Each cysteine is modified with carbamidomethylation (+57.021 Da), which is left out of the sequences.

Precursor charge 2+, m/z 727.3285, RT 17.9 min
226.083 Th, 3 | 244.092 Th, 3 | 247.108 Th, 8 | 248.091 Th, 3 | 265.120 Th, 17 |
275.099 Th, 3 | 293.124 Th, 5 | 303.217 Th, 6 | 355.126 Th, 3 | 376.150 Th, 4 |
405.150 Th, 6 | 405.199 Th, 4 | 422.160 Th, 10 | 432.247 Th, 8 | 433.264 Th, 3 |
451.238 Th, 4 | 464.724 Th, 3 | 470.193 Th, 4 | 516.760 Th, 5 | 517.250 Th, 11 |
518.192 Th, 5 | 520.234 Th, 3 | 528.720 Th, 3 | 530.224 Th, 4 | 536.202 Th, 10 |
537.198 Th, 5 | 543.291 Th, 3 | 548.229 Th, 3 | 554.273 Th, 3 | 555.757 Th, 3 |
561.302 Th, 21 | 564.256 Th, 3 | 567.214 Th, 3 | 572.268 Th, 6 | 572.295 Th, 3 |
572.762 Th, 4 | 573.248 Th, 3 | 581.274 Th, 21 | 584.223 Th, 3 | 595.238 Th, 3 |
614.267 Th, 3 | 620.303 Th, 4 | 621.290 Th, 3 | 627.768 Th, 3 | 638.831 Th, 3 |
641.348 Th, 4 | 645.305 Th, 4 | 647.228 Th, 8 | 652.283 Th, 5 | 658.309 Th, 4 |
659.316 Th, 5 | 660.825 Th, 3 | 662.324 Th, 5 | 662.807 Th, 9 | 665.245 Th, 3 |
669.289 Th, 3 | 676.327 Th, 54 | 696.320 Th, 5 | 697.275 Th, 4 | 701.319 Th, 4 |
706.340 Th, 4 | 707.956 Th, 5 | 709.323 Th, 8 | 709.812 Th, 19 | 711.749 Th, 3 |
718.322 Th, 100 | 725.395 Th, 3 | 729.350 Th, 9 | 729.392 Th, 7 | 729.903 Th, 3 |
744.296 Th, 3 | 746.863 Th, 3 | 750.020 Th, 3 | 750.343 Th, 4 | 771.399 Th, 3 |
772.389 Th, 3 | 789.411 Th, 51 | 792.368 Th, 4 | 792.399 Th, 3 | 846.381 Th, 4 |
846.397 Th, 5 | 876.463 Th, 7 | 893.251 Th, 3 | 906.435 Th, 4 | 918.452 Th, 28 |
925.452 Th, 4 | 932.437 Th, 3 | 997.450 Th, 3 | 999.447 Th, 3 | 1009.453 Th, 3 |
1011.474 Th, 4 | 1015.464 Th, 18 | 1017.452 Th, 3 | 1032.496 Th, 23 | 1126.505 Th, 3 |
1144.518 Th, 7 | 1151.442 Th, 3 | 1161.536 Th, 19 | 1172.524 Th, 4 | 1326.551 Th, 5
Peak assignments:
internal-EN-H2O: 226.083
internal-EN: 244.092
a2: 265.120
b2-H2O: 275.099
y2: 303.217
b3: 422.160
y8 2+: 516.760
b4-H2O: 518.192
internal-DEER: 530.224
b4: 536.202
y4-H2O: 543.291
y4: 561.302
y9-H2O 2+: 572.268
y9-NH3 2+: 572.762
y9 2+: 581.274
b5-H2O: 647.228
y5-H2O: 658.309
y10 2+: 662.807
b5: 665.245
y5: 676.327
precursor-H2O 2+: 718.322
y6-H2O: 771.399
y6-NH3: 772.389
y6: 789.411
y7: 918.452
y8-NH3: 1015.464
y8: 1032.496
y9-NH3: 1144.518
b9: 1151.442
y9: 1161.536
Interpretation: EYENELDEERK
Confidence: confident
Modifications: none
Monoisotopic mass: 1452.6369 Da
Mass error: +3.8 ppm
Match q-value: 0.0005
Precursor neutral mass: 1452.642 Da
Residues the ladder does not order: R10-K11

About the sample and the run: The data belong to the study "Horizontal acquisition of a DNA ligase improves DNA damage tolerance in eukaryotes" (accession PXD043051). The sample originates from Adineta vaga. Experimental condition: material: whole animal soluble protein extract. The protease here was trypsin. Instrument = timsTOF Pro.